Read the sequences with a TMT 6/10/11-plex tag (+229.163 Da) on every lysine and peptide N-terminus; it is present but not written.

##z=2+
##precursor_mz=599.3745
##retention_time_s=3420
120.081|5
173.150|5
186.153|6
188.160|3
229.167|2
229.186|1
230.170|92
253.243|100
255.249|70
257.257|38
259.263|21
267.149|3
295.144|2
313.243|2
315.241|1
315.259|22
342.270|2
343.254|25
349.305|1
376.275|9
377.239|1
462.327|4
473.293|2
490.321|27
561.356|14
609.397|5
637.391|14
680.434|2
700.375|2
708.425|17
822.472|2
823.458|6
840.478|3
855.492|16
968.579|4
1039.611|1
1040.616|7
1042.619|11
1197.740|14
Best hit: FALFGGK [85%]; or other [15%]
Mods: only the fixed ones
Precursor mass error: +1.8 ppm
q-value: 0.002
Protein match: Uncharacterized protein (KIW84_031164, A0A9D5AUW9)
Residues: 175-181
Neutral mass: 1196.734 Da
Labelled peaks: F immonium 120.081 | cleaved tag 230.170 | y1 376.275 | b1 377.239 | y3-NH3 473.293 | y3 490.321 | b3 561.356 | y4 637.391 | a4 680.434 | b4 708.425 | b6 822.472 | prec 1197.740

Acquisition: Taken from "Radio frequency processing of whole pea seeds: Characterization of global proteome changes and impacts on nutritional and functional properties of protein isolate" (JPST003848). The origin of the sample is Lathyrus oleraceus subsp. oleraceus. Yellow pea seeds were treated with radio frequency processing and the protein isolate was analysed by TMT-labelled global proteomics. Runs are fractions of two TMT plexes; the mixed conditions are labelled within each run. Conditions of this sample: material: seed protein isolate. The peptides come from proteins digested with trypsin. MS/MS acquired on Q Exactive.